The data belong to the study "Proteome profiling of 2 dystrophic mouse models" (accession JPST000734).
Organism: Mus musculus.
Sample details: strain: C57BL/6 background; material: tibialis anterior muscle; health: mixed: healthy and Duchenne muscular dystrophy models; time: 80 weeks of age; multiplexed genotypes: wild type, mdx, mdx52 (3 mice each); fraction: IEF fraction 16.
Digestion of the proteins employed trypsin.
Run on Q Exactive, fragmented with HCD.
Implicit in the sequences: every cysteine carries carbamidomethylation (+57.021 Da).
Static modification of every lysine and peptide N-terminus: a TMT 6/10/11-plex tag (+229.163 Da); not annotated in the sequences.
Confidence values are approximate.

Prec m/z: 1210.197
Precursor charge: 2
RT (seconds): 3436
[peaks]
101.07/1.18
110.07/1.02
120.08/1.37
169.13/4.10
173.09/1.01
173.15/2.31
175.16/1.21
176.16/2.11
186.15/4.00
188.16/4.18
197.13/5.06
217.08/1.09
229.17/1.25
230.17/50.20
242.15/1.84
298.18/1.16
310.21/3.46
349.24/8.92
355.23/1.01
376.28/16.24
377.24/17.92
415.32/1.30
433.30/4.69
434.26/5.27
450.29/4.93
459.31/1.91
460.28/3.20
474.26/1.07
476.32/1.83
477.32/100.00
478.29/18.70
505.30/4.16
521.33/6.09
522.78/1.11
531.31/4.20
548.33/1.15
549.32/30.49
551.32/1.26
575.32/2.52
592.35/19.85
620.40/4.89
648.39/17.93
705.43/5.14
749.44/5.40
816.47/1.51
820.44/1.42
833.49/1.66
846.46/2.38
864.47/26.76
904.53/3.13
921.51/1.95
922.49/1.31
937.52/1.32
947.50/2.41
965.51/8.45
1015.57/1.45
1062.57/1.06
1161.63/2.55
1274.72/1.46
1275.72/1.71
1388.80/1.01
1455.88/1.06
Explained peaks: 477.32: y2 | 230.17: whole tag | 549.32: b3 | 864.47: b6 | 592.35: y3 | 478.29: b2 | 648.39: b4 | 377.24: b1 | 376.28: y1 | 349.24: a1 | 965.51: b7 | 521.33: a3 | 749.44: b5 | 705.43: y4 | 197.13: int PV | 450.29: a2 | 620.40: a4 | 531.31: b3-18 | 169.13: int PV-28 | 310.21: int PVL | 460.28: b2-18 | 904.53: y6 | 1161.63: b9 | 575.32: y3-17 | 947.50: b7-18 | 846.46: b6-18 | 459.31: y2-18 | 242.15: int LQ | 1275.72: b10 M+1 | 833.49: y5 | 816.47: y5-17 | 1274.72: b10 | 1015.57: y7-17 | 120.08: imm(F) | 937.52: a7 | 101.07: imm(Q) | 298.18: int TPV | 217.08: int TD | 1062.57: b8 | 173.09: int TA | 355.23: int LLQ
Candidate peptides:
1) FTAVTDTPVLLQAQLN(+0.98)TK (confidence 99%)
Modifications: deamidation on N16 | Explained intensity: 90% | Bond coverage: 16 of 17 | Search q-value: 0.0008 | Taxon: Mus musculus | Precursor neutral mass: 2418.379 Da | Residues the ladder does not order: L11-Q12